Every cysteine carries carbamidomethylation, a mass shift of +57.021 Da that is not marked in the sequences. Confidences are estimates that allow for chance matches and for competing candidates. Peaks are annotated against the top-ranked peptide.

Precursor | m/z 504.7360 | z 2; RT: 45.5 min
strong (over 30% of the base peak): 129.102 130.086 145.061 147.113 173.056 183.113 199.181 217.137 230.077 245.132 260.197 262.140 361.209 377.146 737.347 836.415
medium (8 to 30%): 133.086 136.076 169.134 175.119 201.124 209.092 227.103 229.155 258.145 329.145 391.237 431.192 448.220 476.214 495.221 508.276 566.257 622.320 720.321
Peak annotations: 147.113 = y1 +K, 262.140 = y2 +D, 361.209 = y3 +V, 508.276 = y4 +F, 622.320 = y5 +N, 737.347 = y6 +D, 836.415 = y7 +V, 173.056 = b1 +(carb)-E, 129.102 = y1-18, 130.086 = y1-17, 720.321 = y6-17, 145.061 = a1, 230.077 = internal-DN, 329.145 = internal-VDN, 377.146 = internal-DNF, 476.214 = internal-VDNF
Candidates, best first:
1. (carb)-EVDNFVDK: almost certain, 99%
PTMs: carbamylation on the N-terminus | Molecular formula: C43H65N11O17 | Theoretical neutral mass: 1007.4560 Da | Error: +1.4 ppm | Bonds covered: 7 of 7 | From protein: Coatomer subunit delta (ARCN1, P48444) | Residues: 234-241 | Protein's organism: Homo sapiens

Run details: Organism(s): Homo sapiens. The proteins underwent trypsin digestion. Peptide fragmentation: HCD.